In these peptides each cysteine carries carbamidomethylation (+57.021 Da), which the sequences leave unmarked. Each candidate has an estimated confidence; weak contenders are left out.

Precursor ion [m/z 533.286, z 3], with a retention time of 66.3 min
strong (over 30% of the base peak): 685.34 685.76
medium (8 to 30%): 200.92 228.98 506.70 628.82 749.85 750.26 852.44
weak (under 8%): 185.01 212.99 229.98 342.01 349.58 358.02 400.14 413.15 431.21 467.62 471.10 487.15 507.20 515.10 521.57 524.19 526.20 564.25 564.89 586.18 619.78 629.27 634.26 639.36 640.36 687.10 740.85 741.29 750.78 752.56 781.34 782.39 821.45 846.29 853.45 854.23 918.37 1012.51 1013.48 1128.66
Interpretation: VELEDPYILIHEK - 0.65; alternatively VELEDPYILLHEK - 0.30
I/L variants: identical fragment masses.
Peaks accounted for, taking the likeliest candidate:
ion	m/z
y11^2+	685.34
y12^2+	749.85
b2	228.98
y10^2+	628.82
y8^2+	506.70
a2	200.92
y9^2+	564.25
y12-H2O^2+	740.85
y5	639.36
b7	846.29
y4	526.20
y8	1012.51
y5 isotope	640.36

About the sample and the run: Biological source: Rhizobium cf. leguminosarum. The peptides come from proteins digested with trypsin. Mass spectrometer: LTQ Orbitrap Elite. Fragmentation method: CID. Fragments were measured at unit resolution, so match them within 0.5 m/z.